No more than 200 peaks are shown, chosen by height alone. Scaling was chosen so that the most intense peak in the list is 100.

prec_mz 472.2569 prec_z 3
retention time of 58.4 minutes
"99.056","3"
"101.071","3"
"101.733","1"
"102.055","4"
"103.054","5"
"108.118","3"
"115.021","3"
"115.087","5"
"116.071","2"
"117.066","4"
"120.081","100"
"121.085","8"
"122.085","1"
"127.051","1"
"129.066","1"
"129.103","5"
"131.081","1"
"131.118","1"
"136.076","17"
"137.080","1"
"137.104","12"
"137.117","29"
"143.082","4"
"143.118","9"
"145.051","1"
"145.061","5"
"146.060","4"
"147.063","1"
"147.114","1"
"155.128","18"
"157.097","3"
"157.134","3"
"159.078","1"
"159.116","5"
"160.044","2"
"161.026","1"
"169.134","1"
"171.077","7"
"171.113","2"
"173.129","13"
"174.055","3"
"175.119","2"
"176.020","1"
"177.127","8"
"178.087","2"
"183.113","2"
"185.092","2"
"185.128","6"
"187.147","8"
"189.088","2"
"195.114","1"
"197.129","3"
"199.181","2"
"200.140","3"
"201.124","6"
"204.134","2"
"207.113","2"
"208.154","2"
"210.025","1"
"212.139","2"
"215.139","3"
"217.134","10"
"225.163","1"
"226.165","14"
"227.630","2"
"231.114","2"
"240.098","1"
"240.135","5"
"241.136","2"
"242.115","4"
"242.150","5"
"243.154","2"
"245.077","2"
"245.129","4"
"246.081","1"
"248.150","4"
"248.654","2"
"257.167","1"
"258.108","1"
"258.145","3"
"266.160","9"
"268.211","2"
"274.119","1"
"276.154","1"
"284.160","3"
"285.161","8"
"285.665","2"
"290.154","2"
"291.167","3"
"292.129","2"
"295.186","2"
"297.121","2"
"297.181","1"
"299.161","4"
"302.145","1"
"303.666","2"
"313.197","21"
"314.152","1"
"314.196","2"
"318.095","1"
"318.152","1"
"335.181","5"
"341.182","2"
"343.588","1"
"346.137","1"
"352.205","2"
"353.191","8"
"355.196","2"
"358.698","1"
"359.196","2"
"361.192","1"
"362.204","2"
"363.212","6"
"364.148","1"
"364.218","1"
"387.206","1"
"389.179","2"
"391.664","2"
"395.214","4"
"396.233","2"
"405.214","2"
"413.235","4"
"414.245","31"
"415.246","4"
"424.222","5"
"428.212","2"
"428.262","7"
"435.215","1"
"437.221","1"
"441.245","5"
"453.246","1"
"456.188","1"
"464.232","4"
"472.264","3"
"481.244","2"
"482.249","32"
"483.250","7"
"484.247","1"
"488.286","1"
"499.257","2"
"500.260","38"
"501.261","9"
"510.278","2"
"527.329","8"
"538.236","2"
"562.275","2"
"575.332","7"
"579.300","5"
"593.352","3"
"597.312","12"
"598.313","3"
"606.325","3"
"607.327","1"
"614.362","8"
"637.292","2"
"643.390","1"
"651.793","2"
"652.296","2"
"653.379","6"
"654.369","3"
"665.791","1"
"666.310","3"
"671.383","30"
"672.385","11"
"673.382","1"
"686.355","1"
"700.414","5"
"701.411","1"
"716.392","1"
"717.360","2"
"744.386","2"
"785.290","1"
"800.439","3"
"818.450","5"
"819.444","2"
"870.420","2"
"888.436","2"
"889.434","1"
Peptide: K(+8.01)EFSPFGSITSAK(+8.01) (near certain, 99%)
Modifications: a heavy SILAC label on K1 and a heavy SILAC label on K13
Chemical formula: C52[13C]12H99N11[15N]4O20
Calculated mass: 1413.7475 Da
Precursor error: +1.0 ppm
Intensity explained: 62%
Backbone bonds with an ion: 10 of 12
Species: Homo sapiens
Observed mass: 1413.749 Da
Stretches of unproven order: K1-E2, F3-S4
Assigned peaks: 120.081 imm F, 500.260 b_4, 482.249 b_4-H2O, 414.245 y_4, 671.383 y_7, 137.117 y_1-H2O, 313.197 y_3, 155.128 y_1, 226.165 y_2, 173.129 int. SI-CO, 597.312 b_5, 672.385 y_7 iso1, 217.134 int. PF-CO, 266.160 b_2, 501.261 b_4 iso1, 614.362 y_6, 121.085 imm F iso1, 527.329 y_5, 171.077 int. TS-H2O, 483.250 b_4-H2O iso1, 201.124 int. SI, 653.379 y_7-H2O, 579.300 b_5-H2O, 240.135 int. GSI-H2O, 818.450 y_8, 145.061 int. GS, 248.150 b_2-H2O, 117.066 int. GS-CO, 415.246 y_4 iso1, 102.055 imm E, 245.129 int. PF, 299.161 b_5 2+, 395.214 b_3-H2O, 472.264 a_4, 157.097 int. SP-CO, 800.439 y_8-H2O, 197.129 int. IT-H2O, 258.145 int. GSI, 215.139 int. IT, 598.313 b_5 iso1, 359.196 int. GSIT, 183.113 int. SI-H2O, 208.154 y_2-H2O, 189.088 int. TS, 396.233 y_4-H2O, 744.386 b_6, 292.129 int. FGS, 295.186 y_3-H2O, 185.092 int. SP, 290.154 b_5-H2O 2+, 888.436 b_8, 870.420 b_8-H2O, 241.136 int. GSI-H2O iso1, 405.214 int. FGSI, 889.434 b_8 iso1, 274.119 int. FGS-H2O, 673.382 y_7 iso2, 127.051 int. GS-H2O, 364.148 int. EFS, 716.392 a_6, 159.078 int. SA, 131.081 int. SA-CO

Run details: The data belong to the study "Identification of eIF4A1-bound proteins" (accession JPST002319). Organism of origin: Homo sapiens. Sample conditions: strain: HEK293; material: cells; extract: streptavidin pulldown; silac mix: light naive cells vs heavy SBP-tagged eIF4A1-expressing cells. Enzyme: trypsin. The instrument was Q Exactive.